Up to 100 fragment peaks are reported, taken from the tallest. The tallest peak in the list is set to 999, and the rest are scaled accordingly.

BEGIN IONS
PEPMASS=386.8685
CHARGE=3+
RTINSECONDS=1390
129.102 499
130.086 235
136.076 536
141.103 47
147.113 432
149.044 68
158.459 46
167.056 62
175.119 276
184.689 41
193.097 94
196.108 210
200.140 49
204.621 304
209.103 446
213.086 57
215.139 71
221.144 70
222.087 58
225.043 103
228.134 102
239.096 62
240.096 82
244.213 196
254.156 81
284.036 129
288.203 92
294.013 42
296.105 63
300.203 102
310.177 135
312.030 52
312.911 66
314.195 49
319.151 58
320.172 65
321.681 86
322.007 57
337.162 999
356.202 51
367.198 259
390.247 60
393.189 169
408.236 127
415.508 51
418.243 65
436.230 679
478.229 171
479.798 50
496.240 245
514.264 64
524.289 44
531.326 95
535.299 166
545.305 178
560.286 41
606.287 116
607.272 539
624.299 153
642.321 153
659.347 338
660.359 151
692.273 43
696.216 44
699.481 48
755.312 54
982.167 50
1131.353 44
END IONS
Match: AHQVVQEGYK 99%
Precursor mass error: +0.6 ppm
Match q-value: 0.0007
Measured neutral mass: 1157.584 Da
Annotation:
337.162,b3
436.230,b4
607.272,y5-NH3
136.076,immonium Y
129.102,y1-H2O
209.103,b2
147.113,y1
367.198,y3
496.240,y4
130.086,y1-NH3
478.229,y4-H2O
535.299,b5
624.299,y5
310.177,y2
408.236,a4
606.287,y5-H2O
228.134,internal QV
319.151,b3-H2O
200.140,internal QV-CO

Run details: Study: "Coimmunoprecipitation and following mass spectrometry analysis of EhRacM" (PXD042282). Species: Entamoeba histolytica HM-1:IMSS. Protease used: trypsin. Instrument | Orbitrap Fusion Lumos.